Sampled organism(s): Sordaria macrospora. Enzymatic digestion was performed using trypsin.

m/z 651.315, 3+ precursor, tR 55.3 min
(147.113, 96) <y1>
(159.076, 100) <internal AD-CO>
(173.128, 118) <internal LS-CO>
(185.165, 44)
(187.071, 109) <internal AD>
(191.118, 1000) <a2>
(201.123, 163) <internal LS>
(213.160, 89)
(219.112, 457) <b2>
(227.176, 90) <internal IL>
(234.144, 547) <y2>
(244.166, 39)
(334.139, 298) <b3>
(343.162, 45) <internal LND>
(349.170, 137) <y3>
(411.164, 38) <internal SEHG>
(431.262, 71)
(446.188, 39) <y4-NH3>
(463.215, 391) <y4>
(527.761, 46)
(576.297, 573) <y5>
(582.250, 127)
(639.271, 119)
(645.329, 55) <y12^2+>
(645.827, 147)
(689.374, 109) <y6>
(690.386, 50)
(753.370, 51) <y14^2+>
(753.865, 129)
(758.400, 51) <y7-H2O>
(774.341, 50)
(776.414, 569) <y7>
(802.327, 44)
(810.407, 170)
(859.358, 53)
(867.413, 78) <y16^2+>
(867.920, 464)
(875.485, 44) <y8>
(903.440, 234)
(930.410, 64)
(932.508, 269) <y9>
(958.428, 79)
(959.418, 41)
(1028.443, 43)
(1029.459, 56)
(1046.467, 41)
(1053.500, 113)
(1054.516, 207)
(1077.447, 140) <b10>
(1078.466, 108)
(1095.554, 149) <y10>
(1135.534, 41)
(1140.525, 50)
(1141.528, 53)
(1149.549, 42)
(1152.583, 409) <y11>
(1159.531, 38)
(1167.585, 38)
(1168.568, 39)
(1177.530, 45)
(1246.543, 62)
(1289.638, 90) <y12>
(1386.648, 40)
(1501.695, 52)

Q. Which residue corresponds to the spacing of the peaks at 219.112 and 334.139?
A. Observed 115.027, residue mass 115.027, matched to aspartate (D).

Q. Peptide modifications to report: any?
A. The answer is no.

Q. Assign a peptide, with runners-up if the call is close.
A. FADLSEHGYGVSILNDSK
Conf.: 99%

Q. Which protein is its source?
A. Alpha-mannosidase (SMACR_00353, A0A8S8ZHH8), residues 889 to 906.

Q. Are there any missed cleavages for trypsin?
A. The peptide contains none.

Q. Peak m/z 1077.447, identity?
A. Assignment for m/z 1077.447: b10, i.e. the first 10 residues (FADLSEHGYG), charge 1+.